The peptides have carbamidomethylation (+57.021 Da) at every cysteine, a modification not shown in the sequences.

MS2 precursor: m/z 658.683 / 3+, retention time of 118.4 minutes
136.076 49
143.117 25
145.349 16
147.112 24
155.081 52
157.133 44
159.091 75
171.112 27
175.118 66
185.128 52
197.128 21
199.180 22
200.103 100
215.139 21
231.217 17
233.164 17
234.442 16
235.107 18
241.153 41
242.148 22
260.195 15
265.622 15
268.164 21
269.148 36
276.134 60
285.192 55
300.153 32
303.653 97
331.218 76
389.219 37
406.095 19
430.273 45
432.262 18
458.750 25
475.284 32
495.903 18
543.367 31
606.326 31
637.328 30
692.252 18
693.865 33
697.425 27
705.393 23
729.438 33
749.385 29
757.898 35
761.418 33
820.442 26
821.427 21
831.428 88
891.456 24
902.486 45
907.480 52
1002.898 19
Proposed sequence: AGALFQLLEDSAAAVADRR (fairly high)
Formula: C85H140N26O28
Calculated mass: 1973.0330 Da
Share of listed intensity explained: 29%
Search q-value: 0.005
Organism: Homo sapiens
Neutral mass: 1973.027 Da
Peak assignments: y1 at 175.118 | y2 at 331.218 | y9++ at 458.750 | y12++ at 637.328 | y13++ at 693.865 | y14++ at 757.898 | y15++ at 831.428 | b3 at 200.103 | y14-NH3++ at 749.385 | b18-H2O++ at 891.456 | internal GAL at 242.148 | internal LFQ at 389.219

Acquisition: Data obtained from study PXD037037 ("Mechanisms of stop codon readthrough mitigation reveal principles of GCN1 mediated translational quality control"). Organisms in this study: Caenorhabditis elegans and Homo sapiens. The protease here was trypsin. For these measurements the instrument was Q Exactive HF and fragmentation was done by HCD.